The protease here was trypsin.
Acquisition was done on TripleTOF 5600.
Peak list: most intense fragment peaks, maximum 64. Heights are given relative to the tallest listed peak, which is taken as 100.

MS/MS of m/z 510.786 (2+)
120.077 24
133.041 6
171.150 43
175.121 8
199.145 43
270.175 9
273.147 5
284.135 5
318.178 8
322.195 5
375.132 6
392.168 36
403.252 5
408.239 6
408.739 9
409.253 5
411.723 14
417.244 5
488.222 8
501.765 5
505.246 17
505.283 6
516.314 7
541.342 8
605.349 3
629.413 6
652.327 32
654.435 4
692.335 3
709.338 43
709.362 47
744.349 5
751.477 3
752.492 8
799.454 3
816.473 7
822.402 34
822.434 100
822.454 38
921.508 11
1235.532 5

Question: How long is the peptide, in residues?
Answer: It contains 9 residues.

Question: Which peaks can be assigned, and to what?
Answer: {"171.150": "a2", "175.121": "y1", "199.145": "b2", "392.168": "y3", "411.723": "y7^2+", "488.222": "y4-NH3", "505.246": "y4", "516.314": "b5", "629.413": "b6", "652.327": "y5", "692.335": "y6-NH3", "709.338": "y6", "822.434": "y7", "921.508": "y8"}

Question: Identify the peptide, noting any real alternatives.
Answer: VVLGFLGC(+57.02)R
Conf.: confident, 99%
Competing matches: nothing close

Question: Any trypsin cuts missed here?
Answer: The peptide contains none.

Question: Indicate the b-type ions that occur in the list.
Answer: b2, b5 and b6.

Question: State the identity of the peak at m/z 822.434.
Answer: The ion y7 gives the peak at m/z 822.434; it corresponds to the last 7 residues (LGFLGCR), charge 1+.